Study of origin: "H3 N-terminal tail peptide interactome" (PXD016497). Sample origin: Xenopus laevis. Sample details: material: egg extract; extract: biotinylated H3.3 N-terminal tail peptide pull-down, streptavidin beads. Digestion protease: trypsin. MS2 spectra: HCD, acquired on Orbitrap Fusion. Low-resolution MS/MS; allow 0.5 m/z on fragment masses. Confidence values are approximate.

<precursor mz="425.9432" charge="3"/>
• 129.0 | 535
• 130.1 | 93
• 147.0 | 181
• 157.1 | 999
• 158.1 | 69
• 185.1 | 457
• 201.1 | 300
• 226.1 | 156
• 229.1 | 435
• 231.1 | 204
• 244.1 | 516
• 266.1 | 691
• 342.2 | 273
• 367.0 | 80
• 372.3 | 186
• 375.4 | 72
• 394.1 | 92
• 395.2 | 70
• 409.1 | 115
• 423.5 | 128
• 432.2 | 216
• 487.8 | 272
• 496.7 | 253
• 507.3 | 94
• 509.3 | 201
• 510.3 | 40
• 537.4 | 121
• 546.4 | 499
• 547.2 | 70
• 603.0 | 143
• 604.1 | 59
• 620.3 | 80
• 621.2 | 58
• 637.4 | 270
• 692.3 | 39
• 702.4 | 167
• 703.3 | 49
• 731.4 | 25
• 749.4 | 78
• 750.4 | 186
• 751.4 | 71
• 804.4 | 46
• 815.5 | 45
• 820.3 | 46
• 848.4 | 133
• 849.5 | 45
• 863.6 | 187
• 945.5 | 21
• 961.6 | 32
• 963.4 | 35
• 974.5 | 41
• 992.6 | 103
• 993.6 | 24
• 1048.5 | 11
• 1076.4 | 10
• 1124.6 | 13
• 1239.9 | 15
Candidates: {"ALVELLKHKPK": "99%"}
Precursor error: +0.3 ppm | Precursor neutral mass: 1274.808 Da | Cleavage: one end was not made by the enzyme | Order not shown by the fragments: none
Matched peaks: 147.0 -> y1; 244.1 -> y2; 372.3 -> y3; 509.3 -> y4; 637.4 -> y5; 750.4 -> y6; 863.6 -> y7; 432.2 -> y7++; 992.6 -> y8; 496.7 -> y8++; 546.4 -> y9++; 603.0 -> y10++; 185.1 -> b2; 129.0 -> y1-H2O; 226.1 -> y2-H2O; 620.3 -> y5-NH3; 974.5 -> y8-H2O; 487.8 -> y8-H2O++; 537.4 -> y9-H2O++; 266.1 -> b3-H2O; 749.4 -> b7-H2O; 375.4 -> b7-H2O++; 157.1 -> a2; 510.3 -> y4 isotope; 751.4 -> y6 isotope; 993.6 -> y8 isotope